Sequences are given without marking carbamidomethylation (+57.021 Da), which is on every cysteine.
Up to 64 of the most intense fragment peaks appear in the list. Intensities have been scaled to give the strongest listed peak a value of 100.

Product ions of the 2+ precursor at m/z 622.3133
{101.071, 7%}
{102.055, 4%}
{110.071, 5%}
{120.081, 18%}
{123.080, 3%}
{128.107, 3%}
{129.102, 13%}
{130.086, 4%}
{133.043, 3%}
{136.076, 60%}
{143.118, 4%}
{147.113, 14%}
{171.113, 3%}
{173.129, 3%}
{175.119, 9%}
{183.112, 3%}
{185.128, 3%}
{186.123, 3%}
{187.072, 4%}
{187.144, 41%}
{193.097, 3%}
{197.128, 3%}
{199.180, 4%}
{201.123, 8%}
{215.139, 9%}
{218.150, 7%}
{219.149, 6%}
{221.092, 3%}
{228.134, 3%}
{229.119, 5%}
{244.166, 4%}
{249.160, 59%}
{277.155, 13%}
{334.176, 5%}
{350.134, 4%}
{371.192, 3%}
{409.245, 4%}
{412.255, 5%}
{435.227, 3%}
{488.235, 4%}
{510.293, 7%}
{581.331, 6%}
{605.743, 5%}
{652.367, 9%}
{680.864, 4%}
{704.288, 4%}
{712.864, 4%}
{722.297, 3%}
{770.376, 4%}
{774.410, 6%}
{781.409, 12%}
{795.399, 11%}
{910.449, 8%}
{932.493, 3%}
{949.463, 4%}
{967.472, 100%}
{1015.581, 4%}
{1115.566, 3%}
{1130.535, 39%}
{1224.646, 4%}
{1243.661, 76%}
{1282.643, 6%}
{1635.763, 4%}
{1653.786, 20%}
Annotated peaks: 147.11 [y1]; 409.25 [y3]; 510.29 [y4]; 581.33 [y5]; 652.37 [y6]; 781.41 [y7]; 910.45 [y8]; 967.47 [y9]; 1130.54 [y10]; 277.16 [b2]; 334.18 [b3]; 129.10 [y1-H2O]; 130.09 [y1-NH3]; 949.46 [y9-H2O]; 249.16 [a2]; 187.07 [int GE]; 193.10 [int YG-CO]; 221.09 [int YG]; 350.13 [int YGE]; 435.23 [int ATYV]; 102.06 [immonium E]; 136.08 [immonium Y]
Suggested sequence: IYGEEAATYVK (0.99)
Chemical formula: C57H86N12O19; Precursor error: -0.9 ppm; Share of listed intensity explained: 54%; Cleavages seen: 9 of 10; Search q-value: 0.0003; Precursor neutral mass: 1242.612 Da; Order taken from the database: Y9-V10

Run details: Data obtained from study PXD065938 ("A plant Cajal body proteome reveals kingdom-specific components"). The sample was prepared from Nicotiana benthamiana. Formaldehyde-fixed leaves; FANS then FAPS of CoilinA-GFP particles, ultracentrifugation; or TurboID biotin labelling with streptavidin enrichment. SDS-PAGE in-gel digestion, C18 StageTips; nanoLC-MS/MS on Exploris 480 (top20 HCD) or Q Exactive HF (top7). For digestion, trypsin was used. These are deconvoluted peaks, so an ion of higher charge, the precursor included, can appear at its 1+ m/z.